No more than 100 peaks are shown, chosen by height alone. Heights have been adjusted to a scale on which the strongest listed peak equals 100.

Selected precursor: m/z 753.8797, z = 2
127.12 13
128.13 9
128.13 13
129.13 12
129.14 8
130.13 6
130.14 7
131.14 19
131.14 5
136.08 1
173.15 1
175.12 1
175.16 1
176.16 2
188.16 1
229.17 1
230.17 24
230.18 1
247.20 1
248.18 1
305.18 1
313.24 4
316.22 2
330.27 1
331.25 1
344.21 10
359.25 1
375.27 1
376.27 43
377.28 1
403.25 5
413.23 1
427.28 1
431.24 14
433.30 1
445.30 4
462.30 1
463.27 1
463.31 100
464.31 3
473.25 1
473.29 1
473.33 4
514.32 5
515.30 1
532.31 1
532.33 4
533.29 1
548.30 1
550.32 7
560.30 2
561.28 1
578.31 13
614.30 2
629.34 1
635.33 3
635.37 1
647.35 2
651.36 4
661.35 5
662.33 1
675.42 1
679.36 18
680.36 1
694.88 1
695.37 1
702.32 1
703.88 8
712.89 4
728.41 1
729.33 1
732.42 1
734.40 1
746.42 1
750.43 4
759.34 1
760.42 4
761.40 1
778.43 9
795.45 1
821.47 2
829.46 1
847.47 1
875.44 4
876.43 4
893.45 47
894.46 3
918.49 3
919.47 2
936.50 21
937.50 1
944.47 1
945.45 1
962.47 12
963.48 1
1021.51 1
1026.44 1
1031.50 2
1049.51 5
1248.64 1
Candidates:
1. [+229.1629]-NSFTVDC[+47.9847]SK[+229.1629], 0.90
Mods: a TMT 6/10/11-plex tag on the N-terminus, trioxidation on C7 and a TMT 6/10/11-plex tag on K9 | Calculated monoisotopic mass: 1505.7438 Da | Mass error: +0.7 ppm | Intensity explained: 78% | Bonds covered: 8 of 8 | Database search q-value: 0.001 | From protein: Filamin-C (FLNC, Q14315) | Residues: 2654-2662 | Measured neutral mass: 1505.745 Da | Order not fixed by the main ion series: none
Peak identities:
mz,ion
127.12,reporter
128.13,reporter
128.13,reporter
129.13,reporter
129.14,reporter
130.13,reporter
130.14,reporter
131.14,reporter
131.14,reporter
230.17,cleaved tag
316.22,a_1
344.21,b_1
359.25,y_1-NH3
376.27,y_1
377.28,y_1 isotope
403.25,a_2
413.23,b_2-H2O
431.24,b_2
445.30,y_2-H2O
463.31,y_2
464.31,y_2 isotope
550.32,a_3
560.30,b_3-H2O
561.28,b_3-NH3
578.31,b_3
614.30,y_3
651.36,a_4
661.35,b_4-H2O
662.33,b_4-NH3
679.36,b_4
680.36,b_4 isotope
729.33,y_4
750.43,a_5
760.42,b_5-H2O
761.40,b_5-NH3
778.43,b_5
875.44,b_6-H2O
876.43,b_6-NH3
893.45,b_6
894.46,b_6 isotope
1026.44,b_7-H2O

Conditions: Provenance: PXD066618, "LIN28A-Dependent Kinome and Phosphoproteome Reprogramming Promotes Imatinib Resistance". Organism of origin: Homo sapiens. The study compares the proteome and phosphoproteome of the K562 chronic myeloid leukemia cell line with an imatinib-resistant derivative (ImR), cultured with or without imatinib, to find mediators of tyrosine kinase inhibitor resistance. Further TMT plexes compare ImR cells with LIN28A shRNA knockdown against scrambled control, and K562 cells overexpressing LIN28A against empty vector. Each run is a high-pH fraction of one multiplexed TMT-11plex pool, so conditions are mixed within each run. Sample details: material: cells; medium: IMDM with GlutaMAX and 10% fetal bovine serum; extract: pSer/pThr phosphopeptides (Ti4+-IMAC). enzyme=trypsin. Instrument: Q Exactive Plus; fragmentation: HCD.